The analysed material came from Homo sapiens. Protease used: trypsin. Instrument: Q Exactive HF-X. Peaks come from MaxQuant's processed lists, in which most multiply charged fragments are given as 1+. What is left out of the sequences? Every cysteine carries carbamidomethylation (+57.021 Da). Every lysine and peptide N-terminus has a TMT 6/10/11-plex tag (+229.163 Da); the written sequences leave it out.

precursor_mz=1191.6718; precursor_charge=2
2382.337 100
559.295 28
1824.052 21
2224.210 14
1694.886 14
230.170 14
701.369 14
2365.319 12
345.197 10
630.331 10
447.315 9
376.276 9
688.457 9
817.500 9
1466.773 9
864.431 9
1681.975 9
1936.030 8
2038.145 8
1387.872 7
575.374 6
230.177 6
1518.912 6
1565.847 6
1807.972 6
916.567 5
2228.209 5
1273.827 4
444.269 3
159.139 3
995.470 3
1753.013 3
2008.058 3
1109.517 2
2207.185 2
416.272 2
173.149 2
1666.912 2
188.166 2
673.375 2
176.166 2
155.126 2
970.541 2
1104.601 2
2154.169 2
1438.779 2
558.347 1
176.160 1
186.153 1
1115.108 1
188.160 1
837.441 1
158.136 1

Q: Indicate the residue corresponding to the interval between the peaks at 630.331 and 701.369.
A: Here the gap is 71.038, a match for alanine (A) with its residue mass of 71.037.

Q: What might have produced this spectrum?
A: DVDAAYMNKVELQAK (very high)

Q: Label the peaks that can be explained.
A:
2382.337 → parent
559.295 → b3
1824.052 → y12
1694.886 → b11
230.170 → tag ion
701.369 → b5
345.197 → b1
630.331 → b4
447.315 → y2
376.276 → y1
688.457 → y4
817.500 → y5
1466.773 → b9
864.431 → b6
1681.975 → y10
1936.030 → b13
2038.145 → y14
1387.872 → y8
575.374 → y3
1518.912 → y9
1565.847 → b10
1807.972 → b12
916.567 → y6
1273.827 → y7
444.269 → b2
995.470 → b7
1753.013 → y11
1109.517 → b8
416.272 → a2
673.375 → a5
1438.779 → a9
558.347 → y3-NH3

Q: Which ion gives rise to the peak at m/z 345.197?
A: It is b1 at m/z 345.197: the first residue (D), charge 1+.

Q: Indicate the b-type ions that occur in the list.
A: b1, b2, b3, b4, b5, b6, b7, b8, b9, b10, b11, b12 and b13.

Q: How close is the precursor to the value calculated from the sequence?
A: The theoretical value, m/z 1191.6689, yields a relative error of +2.4 ppm.

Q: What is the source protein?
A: Keratin, type II cytoskeletal 6A (KRT6A, P02538), residues 273 to 287; number of other genes with the same peptide: 3.